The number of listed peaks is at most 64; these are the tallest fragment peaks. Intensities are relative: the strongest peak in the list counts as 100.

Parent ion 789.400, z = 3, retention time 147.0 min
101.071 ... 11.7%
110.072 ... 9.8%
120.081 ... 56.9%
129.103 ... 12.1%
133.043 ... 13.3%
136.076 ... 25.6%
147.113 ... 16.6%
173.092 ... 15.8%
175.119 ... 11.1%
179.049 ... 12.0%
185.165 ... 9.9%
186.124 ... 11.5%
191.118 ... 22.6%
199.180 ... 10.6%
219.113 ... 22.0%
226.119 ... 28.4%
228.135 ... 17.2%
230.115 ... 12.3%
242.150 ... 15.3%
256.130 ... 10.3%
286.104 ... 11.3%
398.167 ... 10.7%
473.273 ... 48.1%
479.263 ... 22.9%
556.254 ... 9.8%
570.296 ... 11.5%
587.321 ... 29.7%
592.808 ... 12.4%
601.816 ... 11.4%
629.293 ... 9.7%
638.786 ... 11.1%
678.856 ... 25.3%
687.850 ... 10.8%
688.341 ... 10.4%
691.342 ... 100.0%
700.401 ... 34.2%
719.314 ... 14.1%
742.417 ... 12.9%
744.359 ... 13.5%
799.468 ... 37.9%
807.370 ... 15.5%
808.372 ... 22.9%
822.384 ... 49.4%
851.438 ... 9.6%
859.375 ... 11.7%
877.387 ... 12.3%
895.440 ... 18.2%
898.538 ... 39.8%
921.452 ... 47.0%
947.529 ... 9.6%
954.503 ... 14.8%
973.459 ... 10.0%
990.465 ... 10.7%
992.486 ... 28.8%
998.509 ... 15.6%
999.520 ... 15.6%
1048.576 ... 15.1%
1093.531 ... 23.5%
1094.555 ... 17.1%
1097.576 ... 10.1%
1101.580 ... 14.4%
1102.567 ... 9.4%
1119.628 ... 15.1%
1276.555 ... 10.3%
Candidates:
1. AFIGK(+57.02)PAPDFTATAVMPDGQFK | likely, 70%
Peak annotations:
imm. Q: 101.071
imm. F: 120.081
y1-H2O+: 129.103
y1+: 147.113
a2+: 191.118
b2+: 219.113
internal PDGQ: 398.167
y4+: 479.263
b11-H2O++: 592.808
b11++: 601.816
internal PAPDFT: 629.293
b13-H2O++: 678.856
b13++: 687.850
y6+: 691.342
b7+: 742.417
y7+: 822.384
y8+: 921.452
b9+: 954.503
y9+: 992.486
y10+: 1093.531
b10+: 1101.580

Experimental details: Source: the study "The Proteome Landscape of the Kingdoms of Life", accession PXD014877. Recorded for this sample: organism: Gallus gallus; fraction: high-pH fraction 7. Protease used: trypsin. Fragmentation: HCD; instrument: Q Exactive.